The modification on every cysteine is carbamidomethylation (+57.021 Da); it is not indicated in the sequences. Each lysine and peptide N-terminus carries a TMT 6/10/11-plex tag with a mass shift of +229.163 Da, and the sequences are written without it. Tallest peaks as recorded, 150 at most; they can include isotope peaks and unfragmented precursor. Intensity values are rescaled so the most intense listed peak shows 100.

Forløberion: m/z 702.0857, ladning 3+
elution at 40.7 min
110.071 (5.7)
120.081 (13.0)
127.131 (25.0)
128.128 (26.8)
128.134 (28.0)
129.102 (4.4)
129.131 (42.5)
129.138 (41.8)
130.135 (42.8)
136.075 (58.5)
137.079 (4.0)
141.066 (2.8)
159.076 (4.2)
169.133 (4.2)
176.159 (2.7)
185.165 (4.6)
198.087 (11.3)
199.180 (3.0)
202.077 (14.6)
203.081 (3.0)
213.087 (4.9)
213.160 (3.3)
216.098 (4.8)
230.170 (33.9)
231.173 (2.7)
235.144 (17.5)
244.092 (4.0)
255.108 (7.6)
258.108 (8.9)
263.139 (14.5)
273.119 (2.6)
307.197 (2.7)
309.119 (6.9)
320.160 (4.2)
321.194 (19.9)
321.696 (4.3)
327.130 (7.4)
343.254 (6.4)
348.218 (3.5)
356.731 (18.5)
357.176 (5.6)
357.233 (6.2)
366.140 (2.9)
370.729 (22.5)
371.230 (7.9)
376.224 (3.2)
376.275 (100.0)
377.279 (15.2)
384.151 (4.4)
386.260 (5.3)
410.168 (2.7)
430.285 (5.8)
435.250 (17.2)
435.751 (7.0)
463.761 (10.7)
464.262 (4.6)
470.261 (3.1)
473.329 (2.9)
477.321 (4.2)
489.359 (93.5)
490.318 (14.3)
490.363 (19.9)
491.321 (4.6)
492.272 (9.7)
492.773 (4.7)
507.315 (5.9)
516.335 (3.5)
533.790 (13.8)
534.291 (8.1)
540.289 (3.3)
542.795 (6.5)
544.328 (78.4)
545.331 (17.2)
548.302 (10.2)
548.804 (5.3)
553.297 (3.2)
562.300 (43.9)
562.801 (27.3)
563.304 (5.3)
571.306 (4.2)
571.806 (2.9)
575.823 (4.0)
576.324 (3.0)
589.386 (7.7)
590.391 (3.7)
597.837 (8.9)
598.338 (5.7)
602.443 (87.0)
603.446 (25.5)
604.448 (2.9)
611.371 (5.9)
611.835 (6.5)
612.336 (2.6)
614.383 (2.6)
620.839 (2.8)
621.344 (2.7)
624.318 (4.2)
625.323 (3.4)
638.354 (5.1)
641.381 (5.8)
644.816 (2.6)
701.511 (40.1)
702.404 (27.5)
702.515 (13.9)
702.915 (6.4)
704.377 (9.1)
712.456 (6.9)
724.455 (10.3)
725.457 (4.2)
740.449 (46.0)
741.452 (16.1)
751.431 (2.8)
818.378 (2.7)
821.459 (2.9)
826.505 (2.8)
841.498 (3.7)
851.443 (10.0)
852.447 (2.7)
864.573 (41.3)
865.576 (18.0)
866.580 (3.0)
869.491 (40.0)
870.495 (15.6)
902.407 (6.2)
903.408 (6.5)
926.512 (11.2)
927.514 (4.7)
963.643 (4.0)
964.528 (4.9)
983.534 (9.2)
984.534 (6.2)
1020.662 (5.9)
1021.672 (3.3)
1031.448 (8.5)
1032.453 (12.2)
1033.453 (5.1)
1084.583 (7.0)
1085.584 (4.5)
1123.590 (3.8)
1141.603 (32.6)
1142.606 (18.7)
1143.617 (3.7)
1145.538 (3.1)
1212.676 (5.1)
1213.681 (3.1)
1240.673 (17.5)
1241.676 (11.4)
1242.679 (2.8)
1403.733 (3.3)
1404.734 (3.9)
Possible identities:
1. LSNPVEGGTGVYVLIK - very high, 99%
PTMs: only the fixed ones; Theoretical neutral mass: 2103.2345 Da; Bond coverage: 15 of 15; Measured neutral mass: 2103.235 Da; Order taken from the database: none
Fragment annotation: 127.131 is reporter ion, 128.128 is reporter ion, 128.134 is reporter ion, 129.131 is reporter ion, 129.138 is reporter ion, 130.135 is reporter ion, 136.075 is Imm-Y, 137.079 is Imm-Y 13C, 141.066 is int. GT-18, 159.076 is int. GT, 185.165 is int. VL-28, 198.087 is int. GGT-18, 213.160 is int. VL, 216.098 is int. GGT, 230.170 is tag ion, 231.173 is tag ion 13C, 235.144 is int. VY-28, 244.092 is int. EGG, 263.139 is int. VY, 273.119 is int. GGTG, 320.160 is int. GVY, 343.254 is b1, 376.224 is int. YVL, 376.275 is y1, 377.279 is y1 13C, 430.285 is b2, 489.359 is y2, 490.363 is y2 13C, 516.335 is a3, 544.328 is b3, 545.331 is b3 13C, 602.443 is y3, 603.446 is y3 13C, 604.448 is y3 13C2, 641.381 is b4, 712.456 is a5, 740.449 is b5, 741.452 is b5 13C, 841.498 is a6, 864.573 is y5, 865.576 is y5 13C, 866.580 is y5 13C2, 869.491 is b6, 870.495 is b6 13C, 926.512 is b7, 927.514 is b7 13C, 963.643 is y6, 983.534 is b8, 984.534 is b8 13C, 1020.662 is y7, 1021.672 is y7 13C, 1084.583 is b9, 1085.584 is b9 13C, 1123.590 is b10-18, 1141.603 is b10, 1142.606 is b10 13C, 1143.617 is b10 13C2, 1212.676 is a11, 1213.681 is a11 13C, 1240.673 is b11, 1241.676 is b11 13C, 1242.679 is b11 13C2, 1403.733 is b12, 1404.734 is b12 13C

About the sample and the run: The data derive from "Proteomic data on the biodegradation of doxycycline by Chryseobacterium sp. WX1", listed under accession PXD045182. Sample species: Chryseobacterium sp. P567. Recorded for this sample: strain: WX1; material: cells; time: 24 h; medium: doxycycline degradation medium. The peptides come from proteins digested with trypsin. Note that the data were acquired on Orbitrap Exploris 480 with HCD fragmentation.